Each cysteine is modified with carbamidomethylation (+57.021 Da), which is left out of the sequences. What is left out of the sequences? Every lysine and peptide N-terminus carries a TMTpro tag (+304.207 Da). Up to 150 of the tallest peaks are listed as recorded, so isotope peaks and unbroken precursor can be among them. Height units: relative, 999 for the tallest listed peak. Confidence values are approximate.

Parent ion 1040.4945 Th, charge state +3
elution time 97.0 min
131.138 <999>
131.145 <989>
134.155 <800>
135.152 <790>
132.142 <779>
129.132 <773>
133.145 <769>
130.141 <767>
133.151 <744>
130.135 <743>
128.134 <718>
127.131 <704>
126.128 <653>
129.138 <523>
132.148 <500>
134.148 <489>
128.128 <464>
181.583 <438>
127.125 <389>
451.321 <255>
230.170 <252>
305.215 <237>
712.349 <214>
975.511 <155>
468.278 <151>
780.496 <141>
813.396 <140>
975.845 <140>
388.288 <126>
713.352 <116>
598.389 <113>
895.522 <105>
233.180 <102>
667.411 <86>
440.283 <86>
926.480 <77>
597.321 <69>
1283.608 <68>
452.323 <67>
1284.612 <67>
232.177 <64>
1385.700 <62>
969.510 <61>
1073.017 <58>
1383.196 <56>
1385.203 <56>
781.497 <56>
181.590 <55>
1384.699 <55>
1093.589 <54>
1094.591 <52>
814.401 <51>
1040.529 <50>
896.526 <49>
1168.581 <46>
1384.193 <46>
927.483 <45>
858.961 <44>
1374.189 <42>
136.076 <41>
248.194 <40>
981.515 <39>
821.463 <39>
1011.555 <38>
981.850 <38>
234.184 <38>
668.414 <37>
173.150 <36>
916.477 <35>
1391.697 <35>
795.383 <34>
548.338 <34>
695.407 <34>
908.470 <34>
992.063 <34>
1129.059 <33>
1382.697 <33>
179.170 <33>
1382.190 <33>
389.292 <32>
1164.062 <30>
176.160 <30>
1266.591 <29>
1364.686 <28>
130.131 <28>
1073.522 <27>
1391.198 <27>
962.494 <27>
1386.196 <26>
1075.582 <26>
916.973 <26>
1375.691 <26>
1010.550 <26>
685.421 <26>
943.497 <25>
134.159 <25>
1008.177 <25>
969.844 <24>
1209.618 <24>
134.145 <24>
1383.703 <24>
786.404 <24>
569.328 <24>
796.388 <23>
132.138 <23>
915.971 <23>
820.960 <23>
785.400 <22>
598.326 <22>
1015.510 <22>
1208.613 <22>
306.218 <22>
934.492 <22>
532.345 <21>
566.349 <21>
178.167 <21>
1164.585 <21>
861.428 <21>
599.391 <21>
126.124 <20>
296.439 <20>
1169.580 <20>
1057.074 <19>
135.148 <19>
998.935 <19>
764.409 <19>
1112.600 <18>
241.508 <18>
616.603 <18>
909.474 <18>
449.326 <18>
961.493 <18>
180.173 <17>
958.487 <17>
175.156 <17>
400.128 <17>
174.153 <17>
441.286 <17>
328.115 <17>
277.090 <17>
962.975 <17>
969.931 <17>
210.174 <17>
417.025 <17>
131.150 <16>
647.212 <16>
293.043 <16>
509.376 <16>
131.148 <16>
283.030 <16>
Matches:
- YEDTINQDKDT(ph)DDIS(ph)FK, 0.99
PTMs: phosphorylation on T11 and phosphorylation on S15 | Elemental formula: C111[13C]21H208N24[15N]6O51P2 | Error: +0.3 ppm | Bond coverage: 10 of 16 | Measured neutral mass: 3118.462 Da
Fragment matches: 131.138 = tag reporter | 131.145 = tag reporter | 134.155 = tag reporter | 135.152 = tag reporter | 132.142 = tag reporter | 129.132 = tag reporter | 133.145 = tag reporter | 130.141 = tag reporter | 133.151 = tag reporter | 130.135 = tag reporter | 128.134 = tag reporter | 127.131 = tag reporter | 126.128 = tag reporter | 129.138 = tag reporter | 132.148 = tag reporter | 134.148 = tag reporter | 128.128 = tag reporter | 127.125 = tag reporter | 451.321 = y1 | 305.215 = intact tag | 712.349 = b3 | 468.278 = b1 | 780.496 = y4-H3PO4 | 813.396 = b4 | 713.352 = b3 isotope | 598.389 = y2 | 895.522 = y5-H3PO4 | 667.411 = y3-H3PO4 | 440.283 = a1 | 926.480 = b5 | 597.321 = b2 | 1283.608 = b8 | 452.323 = y1 isotope | 1284.612 = b8 isotope | 781.497 = y4-H3PO4 isotope | 814.401 = b4 isotope | 896.526 = y5-H3PO4 isotope | 1168.581 = b7 | 927.483 = b5 isotope | 136.076 = immonium Y | 668.414 = y3-H3PO4 isotope | 916.477 = b10^2 isotope | 795.383 = b4-H2O | 908.470 = b5-H2O | 1129.059 = b14-H3PO4^2 | 1266.591 = b8-NH3 | 130.131 = tag reporter | 916.973 = b10^2 2nd isotope | 1010.550 = y6-H3PO4 | 134.159 = tag reporter | 134.145 = tag reporter | 569.328 = a2 | 796.388 = b4-H2O isotope | 132.138 = tag reporter | 915.971 = b10^2 | 785.400 = a4 | 598.326 = b2 isotope | 306.218 = intact tag isotope | 599.391 = y2 isotope | 126.124 = tag reporter | 1169.580 = b7 isotope | 135.148 = tag reporter | 909.474 = b5-H2O isotope | 441.286 = a1 isotope | 131.150 = tag reporter | 131.148 = tag reporter

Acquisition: The material is from Plasmodium falciparum 3D7. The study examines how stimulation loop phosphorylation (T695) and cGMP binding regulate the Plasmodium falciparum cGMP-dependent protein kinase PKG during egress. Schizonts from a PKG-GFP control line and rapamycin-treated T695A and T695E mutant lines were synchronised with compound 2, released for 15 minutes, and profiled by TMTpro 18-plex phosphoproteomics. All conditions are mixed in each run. Sample conditions: strain: 3D7; material: schizonts; treatment: compound 2 for 2 h then washout for 15 min; extract: phosphopeptides (SMOAC TiO2 and Fe-NTA), high pH reversed-phase fraction; tmt mix: PKG-GFP control, pkg T695A and pkg T695E lines (rapamycin treated), 3 biological x 2 technical replicates; fraction: 4. Digestion of the proteins employed trypsin. For these measurements the instrument was Orbitrap Eclipse and fragmentation was done by HCD.